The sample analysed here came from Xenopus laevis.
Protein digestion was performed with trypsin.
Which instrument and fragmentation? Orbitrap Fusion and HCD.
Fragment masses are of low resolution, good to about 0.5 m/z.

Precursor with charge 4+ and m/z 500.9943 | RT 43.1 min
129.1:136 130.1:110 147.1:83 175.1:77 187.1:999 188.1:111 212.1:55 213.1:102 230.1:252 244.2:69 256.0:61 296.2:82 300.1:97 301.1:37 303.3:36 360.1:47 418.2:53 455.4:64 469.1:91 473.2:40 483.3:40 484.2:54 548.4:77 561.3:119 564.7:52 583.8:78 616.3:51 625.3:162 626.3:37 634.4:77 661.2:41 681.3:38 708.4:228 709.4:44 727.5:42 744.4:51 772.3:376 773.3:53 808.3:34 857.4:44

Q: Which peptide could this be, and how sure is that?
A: SSVPDFTTAADTFKDDRK
Confidence: firm, 99%
Competing matches: none

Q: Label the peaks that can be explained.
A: 147.1 [y1], 303.3 [y2], 418.2 [y3], 661.2 [y5], 808.3 [y6], 455.4 [y7(2+)], 548.4 [y9(2+)], 583.8 [y10(2+)], 634.4 [y11(2+)], 175.1 [b2], 129.1 [y1-H2O], 625.3 [y11-H2O(2+)], 256.0 [b3-H2O]

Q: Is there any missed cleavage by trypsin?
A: 2 altogether: after K14 and R17.